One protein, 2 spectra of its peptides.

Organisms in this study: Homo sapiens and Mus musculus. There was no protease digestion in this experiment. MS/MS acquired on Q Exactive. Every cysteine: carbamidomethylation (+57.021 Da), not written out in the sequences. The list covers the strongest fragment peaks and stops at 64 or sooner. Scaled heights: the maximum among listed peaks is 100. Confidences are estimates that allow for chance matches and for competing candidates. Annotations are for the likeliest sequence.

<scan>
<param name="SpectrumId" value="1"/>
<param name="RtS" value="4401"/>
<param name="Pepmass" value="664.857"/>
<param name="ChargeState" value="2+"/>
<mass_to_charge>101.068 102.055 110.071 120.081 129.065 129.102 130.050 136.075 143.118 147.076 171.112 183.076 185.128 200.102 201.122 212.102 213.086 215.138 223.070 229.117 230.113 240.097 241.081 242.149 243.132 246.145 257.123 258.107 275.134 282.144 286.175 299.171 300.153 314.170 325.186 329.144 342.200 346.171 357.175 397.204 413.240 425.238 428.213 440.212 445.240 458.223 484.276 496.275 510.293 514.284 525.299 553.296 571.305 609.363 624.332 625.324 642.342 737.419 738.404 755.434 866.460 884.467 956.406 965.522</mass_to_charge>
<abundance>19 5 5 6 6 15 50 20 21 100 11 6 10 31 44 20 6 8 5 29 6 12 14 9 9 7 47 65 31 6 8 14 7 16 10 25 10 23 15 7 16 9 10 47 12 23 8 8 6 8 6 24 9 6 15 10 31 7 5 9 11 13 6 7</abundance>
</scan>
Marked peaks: y1+ (147.076), y2+ (275.134), y3+ (346.171), y4+ (445.240), b2+ (229.117), b3+ (357.175), b4+ (458.223), b5+ (571.305), b6+ (642.342), b7+ (755.434), b8+ (884.467), y1-H2O+ (129.065), y1-NH3+ (130.050), y2-H2O+ (257.123), y2-NH3+ (258.107), y3-NH3+ (329.144), y4-NH3+ (428.213), b4-H2O+ (440.212), b5-H2O+ (553.296), b6-H2O+ (624.332), b7-H2O+ (737.419), b7-NH3+ (738.404), b8-H2O+ (866.460), b9-H2O+ (965.522), a2+ (201.122), VA-CO internal (143.118), VA internal (171.112), LA internal (185.128), AQ internal (200.102), QT-H2O internal (212.102), TL internal (215.138), QT internal (230.113), LQ internal (242.149), LE internal (243.132), EVA-H2O internal (282.144), TLA internal (286.175), VAQ internal (299.171), EVA internal (300.153), ALE internal (314.170), LEV internal (342.200), ALEV internal (413.240), imm E (102.055)
Call: DLQTLALEVAQQ
Assignment confidence: 0.99

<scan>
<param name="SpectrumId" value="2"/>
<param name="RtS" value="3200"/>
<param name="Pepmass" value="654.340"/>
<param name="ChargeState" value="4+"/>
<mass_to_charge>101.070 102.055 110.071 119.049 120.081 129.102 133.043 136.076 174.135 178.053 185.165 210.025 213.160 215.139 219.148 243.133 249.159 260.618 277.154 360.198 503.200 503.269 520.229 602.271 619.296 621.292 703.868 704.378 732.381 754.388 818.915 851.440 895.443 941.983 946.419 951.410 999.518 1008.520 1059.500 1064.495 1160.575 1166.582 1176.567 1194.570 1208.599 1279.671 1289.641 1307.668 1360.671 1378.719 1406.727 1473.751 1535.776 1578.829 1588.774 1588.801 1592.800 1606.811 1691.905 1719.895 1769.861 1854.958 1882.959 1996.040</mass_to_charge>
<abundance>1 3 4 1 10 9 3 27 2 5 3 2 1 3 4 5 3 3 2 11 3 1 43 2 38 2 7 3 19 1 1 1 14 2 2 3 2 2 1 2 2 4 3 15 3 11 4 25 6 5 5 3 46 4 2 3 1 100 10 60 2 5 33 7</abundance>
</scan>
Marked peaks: y1+ (174.135), y3+ (360.198), y4+ (520.229), y4++ (260.618), y5+ (619.296), y6+ (732.381), y7+ (895.443), y8+ (1008.520), y10+ (1208.599), y15++ (851.440), b10+ (1194.570), b11+ (1307.668), b12+ (1406.727), b12++ (703.868), b13+ (1535.776), b14+ (1606.811), b15+ (1719.895), b16+ (1882.959), b16++ (941.983), b17+ (1996.040), y4-NH3+ (503.200), y5-NH3+ (602.271), b10-H2O+ (1176.567), b14-H2O+ (1588.801), a2+ (219.148), a10+ (1166.582), a11+ (1279.671), a15+ (1691.905), a16+ (1854.958), LV-CO internal (185.165), LV internal (213.160), LY-CO internal (249.159), LY internal (277.154), imm Q (101.070), imm E (102.055), imm H (110.071), imm F (120.081), imm C(cam) (133.043), imm Y (136.076)
Call: FVKQHLCGSHLVEALYLVCGER-(-0.98)
Assignment confidence: 0.99

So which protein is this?
Insulin-2 (Ins2, P01326, Mus musculus).

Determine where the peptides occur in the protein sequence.
FVKQHLCGSHLVEALYLVCGER (25-46), DLQTLALEVAQQ (76-87).

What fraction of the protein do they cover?
The peptides include 34 of the 110 residues of the protein (31%).